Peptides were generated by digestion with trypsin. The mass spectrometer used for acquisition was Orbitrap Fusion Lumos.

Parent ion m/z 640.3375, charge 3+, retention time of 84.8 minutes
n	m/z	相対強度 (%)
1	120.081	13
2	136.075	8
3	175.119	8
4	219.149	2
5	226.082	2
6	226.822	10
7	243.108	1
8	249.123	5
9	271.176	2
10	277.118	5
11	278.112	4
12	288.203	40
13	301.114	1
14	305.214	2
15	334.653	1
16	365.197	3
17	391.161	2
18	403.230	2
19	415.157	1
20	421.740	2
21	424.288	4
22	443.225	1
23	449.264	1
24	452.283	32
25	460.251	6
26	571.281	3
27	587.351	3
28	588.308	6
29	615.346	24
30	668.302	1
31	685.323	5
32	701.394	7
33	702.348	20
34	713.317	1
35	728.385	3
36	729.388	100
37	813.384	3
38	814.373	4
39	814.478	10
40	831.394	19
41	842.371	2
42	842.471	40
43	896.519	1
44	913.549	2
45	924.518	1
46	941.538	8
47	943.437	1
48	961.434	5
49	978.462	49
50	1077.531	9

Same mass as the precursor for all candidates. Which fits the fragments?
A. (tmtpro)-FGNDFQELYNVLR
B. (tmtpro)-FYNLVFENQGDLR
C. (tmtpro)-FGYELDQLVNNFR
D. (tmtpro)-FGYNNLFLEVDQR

Select B ((tmtpro)-FYNLVFENQGDLR).

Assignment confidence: 0.99
Marked peaks: 175.119 = y1 | 288.203 = y2 | 403.230 = y3 | 460.251 = y4 | 588.308 = y5 | 702.348 = y6 | 831.394 = y7 | 978.462 = y8 | 1077.531 = y9 | 452.283 = b1 | 615.346 = b2 | 729.388 = b3 | 842.471 = b4 | 941.538 = b5 | 271.176 = y2-NH3 | 443.225 = y4-NH3 | 571.281 = y5-NH3 | 685.323 = y6-NH3 | 813.384 = y7-H2O | 814.373 = y7-NH3 | 961.434 = y8-NH3 | 924.518 = b5-NH3 | 424.288 = a1 | 587.351 = a2 | 701.394 = a3 | 814.478 = a4 | 913.549 = a5 | 243.108 = internal-NQ | 249.123 = internal-FE-CO | 277.118 = internal-FE | 278.112 = internal-YN | 301.114 = internal-QGD | 391.161 = internal-FEN | 415.157 = internal-NQGD | 120.081 = Imm-F | 136.075 = Imm-Y | 305.214 = whole tag